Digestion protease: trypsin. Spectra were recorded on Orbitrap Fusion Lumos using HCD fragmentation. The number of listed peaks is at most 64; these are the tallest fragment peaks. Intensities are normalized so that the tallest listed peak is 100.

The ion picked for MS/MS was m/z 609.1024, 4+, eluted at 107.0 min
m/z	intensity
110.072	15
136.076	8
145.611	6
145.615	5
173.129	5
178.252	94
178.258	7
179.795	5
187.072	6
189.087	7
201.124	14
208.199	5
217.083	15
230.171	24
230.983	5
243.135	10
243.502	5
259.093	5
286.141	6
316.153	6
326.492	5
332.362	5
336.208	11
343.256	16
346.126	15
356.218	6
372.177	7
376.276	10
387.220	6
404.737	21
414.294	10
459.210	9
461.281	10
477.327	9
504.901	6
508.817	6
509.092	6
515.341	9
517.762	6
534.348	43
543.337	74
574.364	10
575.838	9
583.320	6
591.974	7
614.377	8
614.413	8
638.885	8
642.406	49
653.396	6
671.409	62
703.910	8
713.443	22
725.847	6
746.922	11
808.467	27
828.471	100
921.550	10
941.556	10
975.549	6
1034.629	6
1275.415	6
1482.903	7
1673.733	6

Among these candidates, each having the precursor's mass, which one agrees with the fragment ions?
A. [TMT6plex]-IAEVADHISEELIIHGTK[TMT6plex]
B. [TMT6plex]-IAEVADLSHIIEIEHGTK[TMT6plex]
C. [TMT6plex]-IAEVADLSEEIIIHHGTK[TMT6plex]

Result: C, [TMT6plex]-IAEVADLSEEIIIHHGTK[TMT6plex].

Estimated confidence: confident, 99%
Annotated peaks:
imm(H): 110.07
int(LS-CO): 173.13
int(AD): 187.07
int(SE-CO): 189.09
int(LS): 201.12
int(SE): 217.08
cleaved tag: 230.17
int(EI): 243.14
int(EE): 259.09
int(VAD): 286.14
int(DLS): 316.15
y4^2: 336.21
b1: 343.26
int(SEE): 346.13
int(EII): 356.22
int(EEI): 372.18
y1: 376.28
y5^2: 404.74
b2: 414.29
int(LSEE): 459.21
y6^2: 461.28
y2: 477.33
y7-H2O^2: 508.82
a3: 515.34
y3: 534.35
b3: 543.34
y8^2: 574.36
a4: 614.41
y9^2: 638.89
b4: 642.41
y4-H2O: 653.40
y4: 671.41
b5: 713.44
y11^2: 746.92
y5: 808.47
b6: 828.47
y6: 921.55
b7: 941.56
y7: 1034.63